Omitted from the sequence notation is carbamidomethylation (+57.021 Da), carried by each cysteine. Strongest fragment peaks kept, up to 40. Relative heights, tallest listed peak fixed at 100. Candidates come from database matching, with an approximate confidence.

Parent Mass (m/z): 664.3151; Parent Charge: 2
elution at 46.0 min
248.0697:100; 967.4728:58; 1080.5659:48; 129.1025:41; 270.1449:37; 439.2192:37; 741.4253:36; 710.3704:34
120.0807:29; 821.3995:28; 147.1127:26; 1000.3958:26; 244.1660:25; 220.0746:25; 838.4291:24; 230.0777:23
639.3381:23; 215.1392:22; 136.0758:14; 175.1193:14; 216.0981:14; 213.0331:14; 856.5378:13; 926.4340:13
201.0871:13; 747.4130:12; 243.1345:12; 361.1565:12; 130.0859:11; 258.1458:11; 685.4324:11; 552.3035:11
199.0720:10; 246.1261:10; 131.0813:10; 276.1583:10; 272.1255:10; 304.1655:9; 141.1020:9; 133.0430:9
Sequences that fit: {"SCLEQASLYEK": "99%"}
Chemical formula: C56H90N14O21S | Precursor error: +2.3 ppm | Explained intensity: 62% | Bonds covered: 9 of 10 | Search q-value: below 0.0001 | Residues the ladder does not order: S1-C2
Assigned peaks:
248.0697:100 <b2>; 967.4728:58 <y8>; 1080.5659:48 <y9>; 129.1025:41 <y1-H2O>; 270.1449:37 <?>; 439.2192:37 <y3>; 741.4253:36 <?>; 710.3704:34 <y6>
120.0807:29 <?>; 821.3995:28 <y7-NH3>; 147.1127:26 <y1>; 1000.3958:26 <?>; 244.1660:25 <?>; 220.0746:25 <a2>; 838.4291:24 <y7>; 230.0777:23 <?>
639.3381:23 <y5>; 215.1392:22 <LE-CO internal>; 136.0758:14 <imm(Y)>; 175.1193:14 <?>; 216.0981:14 <?>; 213.0331:14 <?>; 856.5378:13 <?>; 926.4340:13 <?>
201.0871:13 <?>; 747.4130:12 <?>; 243.1345:12 <LE internal>; 361.1565:12 <b3>; 130.0859:11 <y1-NH3>; 258.1458:11 <y2-H2O>; 685.4324:11 <?>; 552.3035:11 <y4>
199.0720:10 <?>; 246.1261:10 <?>; 131.0813:10 <?>; 276.1583:10 <y2>; 272.1255:10 <?>; 304.1655:9 <?>; 141.1020:9 <?>; 133.0430:9 <imm(C(cam))>

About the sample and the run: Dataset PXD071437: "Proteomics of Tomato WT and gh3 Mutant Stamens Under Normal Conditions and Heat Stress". Taxon: Solanum lycopersicum. Experimental condition: strain: Micro-Tom; material: stamens from 10 mm floral buds. Proteolysis: trypsin. Instrument | Q Exactive.